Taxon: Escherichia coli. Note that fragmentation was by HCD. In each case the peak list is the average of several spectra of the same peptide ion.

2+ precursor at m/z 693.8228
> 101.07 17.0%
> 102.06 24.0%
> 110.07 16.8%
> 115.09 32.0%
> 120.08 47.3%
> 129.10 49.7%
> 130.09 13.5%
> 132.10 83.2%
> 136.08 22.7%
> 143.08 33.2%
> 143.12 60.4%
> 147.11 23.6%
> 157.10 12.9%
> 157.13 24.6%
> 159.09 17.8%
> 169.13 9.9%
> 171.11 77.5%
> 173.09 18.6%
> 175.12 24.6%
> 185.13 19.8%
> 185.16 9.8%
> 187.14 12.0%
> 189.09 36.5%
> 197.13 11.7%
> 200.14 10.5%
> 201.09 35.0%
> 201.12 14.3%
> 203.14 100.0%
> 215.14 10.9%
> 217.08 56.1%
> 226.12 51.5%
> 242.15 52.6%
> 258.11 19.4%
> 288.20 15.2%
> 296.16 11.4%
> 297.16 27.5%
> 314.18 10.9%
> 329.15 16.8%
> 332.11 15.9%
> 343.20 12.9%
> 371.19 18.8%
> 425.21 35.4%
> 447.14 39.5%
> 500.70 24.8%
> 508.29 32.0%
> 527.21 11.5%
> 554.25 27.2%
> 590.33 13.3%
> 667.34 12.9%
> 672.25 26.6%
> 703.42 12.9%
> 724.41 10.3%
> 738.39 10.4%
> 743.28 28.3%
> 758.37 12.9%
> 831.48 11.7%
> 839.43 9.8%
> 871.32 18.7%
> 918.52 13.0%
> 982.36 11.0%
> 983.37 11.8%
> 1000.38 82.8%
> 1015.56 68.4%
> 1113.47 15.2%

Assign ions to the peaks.
ion	m/z
y1 +L	132.10
y2 +A	203.14
b2 +SE	217.08
b3 +D	332.11
b4 +D	447.14
b6 +PQ	672.25
b7 +A	743.28
b9 +QE	1000.38
b10 +L	1113.47
y2-H2O	185.13
b9-NH3	983.37
a2	189.09
int ELA-H2O	296.16
int PQA	297.16
int ELA	314.18
int AQE	329.15
int QEL	371.19
int PQAQ	425.21
int PQAQE	554.25
int PQAQEL	667.34
immonium Q	101.07
immonium E	102.06

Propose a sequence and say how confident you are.
SEDDPQAQELAAL
Reliability: high, 99%
Not ruled out: -

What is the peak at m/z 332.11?
The peak at m/z 332.11 is the ion b3, which here means the first 3 residues (SED), charge 1+.

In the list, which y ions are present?
y1 and y2.

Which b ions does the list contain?
b2, b3, b4, b6, b7, b9 and b10.

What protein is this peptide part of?
Mannitol-1-phosphate 5-dehydrogenase (mtlD, P09424), residues 336 to 348.